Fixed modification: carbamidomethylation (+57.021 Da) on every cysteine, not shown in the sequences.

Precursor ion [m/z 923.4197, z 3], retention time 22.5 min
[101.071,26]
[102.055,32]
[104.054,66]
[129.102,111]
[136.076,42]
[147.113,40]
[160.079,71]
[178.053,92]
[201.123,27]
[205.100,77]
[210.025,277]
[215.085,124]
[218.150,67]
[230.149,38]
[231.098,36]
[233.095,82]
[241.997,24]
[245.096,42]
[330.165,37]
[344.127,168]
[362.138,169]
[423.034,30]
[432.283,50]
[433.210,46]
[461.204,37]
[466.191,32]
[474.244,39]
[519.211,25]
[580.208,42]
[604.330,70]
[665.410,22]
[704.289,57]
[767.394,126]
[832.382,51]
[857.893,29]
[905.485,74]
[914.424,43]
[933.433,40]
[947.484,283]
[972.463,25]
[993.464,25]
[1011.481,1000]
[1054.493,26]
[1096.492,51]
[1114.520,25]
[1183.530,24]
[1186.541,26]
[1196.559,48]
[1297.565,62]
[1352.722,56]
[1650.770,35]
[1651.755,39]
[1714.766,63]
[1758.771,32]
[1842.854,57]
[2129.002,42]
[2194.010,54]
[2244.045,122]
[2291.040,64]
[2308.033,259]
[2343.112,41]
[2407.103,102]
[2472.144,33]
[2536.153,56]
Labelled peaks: 147.113 [y1 +K]; 218.150 [y2 +A]; 432.283 [y4 +TI]; 604.330 [y6 +GD]; 767.394 [y7 +Y]; 914.424 [y8 +M(+15.99)]; 1011.481 [y9 +P]; 1196.559 [y11 +GQ]; 1714.766 [y15]; 857.893 [y15++]; 1842.854 [y16 +K]; 972.463 [y17++ +T]; 2194.010 [y19 +SY]; 2308.033 [y20 +N]; 2407.103 [y21 +V]; 2536.153 [y22 +E]; 233.095 [b2 +MT]; 362.138 [b3 +E]; 461.204 [b4 +V]; 1054.493 [b9]; 129.102 [y1-H2O]; 201.123 [y2-NH3]; 947.484 [y9-CH4SO]; 993.464 [y9-H2O]; 1650.770 [y15-CH4SO]; 2244.045 [y20-CH4SO]; 2291.040 [y20-NH3]; 2343.112 [y21-CH4SO]; 2472.144 [y22-CH4SO]; 215.085 [b2-H2O]; 344.127 [b3-H2O]; 1297.565 [b11-NH3]; 205.100 [a2]; 433.210 [a4]; 230.149 [internal-TK]; 231.098 [internal-TE]; 245.096 [internal-PM(+15.99)]; 330.165 [internal-TEV]; 466.191 [internal-NSYT]; 519.211 [internal-PYEE]; 580.208 [internal-PM(+15.99)YGD]; 704.289 [internal-PYEEGQ]; 101.071 [immonium Q]; 102.055 [immonium E]; 104.054 [immonium M]; 136.076 [immonium Y]
Candidate: MTEVNSYTKPYEEGQPM(+15.99)YGDTIAK
Probability correct: 99%
Molecular formula: C120H182N28O43S2
Calculated monoisotopic mass: 2767.2357 Da
Error: +0.6 ppm
Matched intensity: 80%
Cleavages seen: 15 of 23
Source protein: Oxidoreductase, zincbinding dehydrogenase superfamily protein (ACA1_315630, L8GYF9)
Location: 59-82
Peptide ends: one end was not made by the enzyme

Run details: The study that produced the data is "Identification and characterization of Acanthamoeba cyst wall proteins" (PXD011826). Organism of origin: Acanthamoeba castellanii str. Neff. Proteolytic enzyme: trypsin.